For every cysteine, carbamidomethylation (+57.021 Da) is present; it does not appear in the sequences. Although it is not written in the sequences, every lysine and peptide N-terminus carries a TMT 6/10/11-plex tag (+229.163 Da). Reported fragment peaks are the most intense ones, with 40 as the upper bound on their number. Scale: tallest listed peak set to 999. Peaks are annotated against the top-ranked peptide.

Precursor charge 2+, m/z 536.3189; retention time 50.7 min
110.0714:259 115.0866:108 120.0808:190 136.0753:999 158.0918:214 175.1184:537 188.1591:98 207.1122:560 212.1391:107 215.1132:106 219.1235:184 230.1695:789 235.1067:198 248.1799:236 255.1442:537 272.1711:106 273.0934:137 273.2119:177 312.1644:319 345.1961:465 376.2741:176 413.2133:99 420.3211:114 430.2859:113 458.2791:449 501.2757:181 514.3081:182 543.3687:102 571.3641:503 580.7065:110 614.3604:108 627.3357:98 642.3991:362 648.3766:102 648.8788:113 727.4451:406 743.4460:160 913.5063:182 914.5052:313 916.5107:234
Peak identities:
y1 +R: 175.1184
y2 +P: 272.1711
y5 +ATG: 501.2757
y6 +L: 614.3604
y7 +L: 727.4451
b1 +D: 345.1961
b2 +L: 458.2791
b3 +L: 571.3641
b4 +A: 642.3991
b5 +T: 743.4460
y1-NH3: 158.0918
y2-NH3: 255.1442
y3-NH3: 312.1644
y4-NH3: 413.2133
y4-NH3(2+): 207.1122
a2: 430.2859
a3: 543.3687
intact tag: 230.1695
Peptide call: DLLATGPR 99%
Mods: only the fixed ones | Formula: C44[13C]4H83N12[15N]O14 | Mass error: -5.1 ppm | Share of listed intensity explained: 58% | Neutral mass: 1070.623 Da | Residues whose order the peaks leave open: none

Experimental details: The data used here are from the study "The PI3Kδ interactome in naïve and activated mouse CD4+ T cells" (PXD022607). The biological source of the sample is Mus musculus. Digestion of the proteins employed trypsin. Note that the data were acquired on Q Exactive Plus with HCD fragmentation.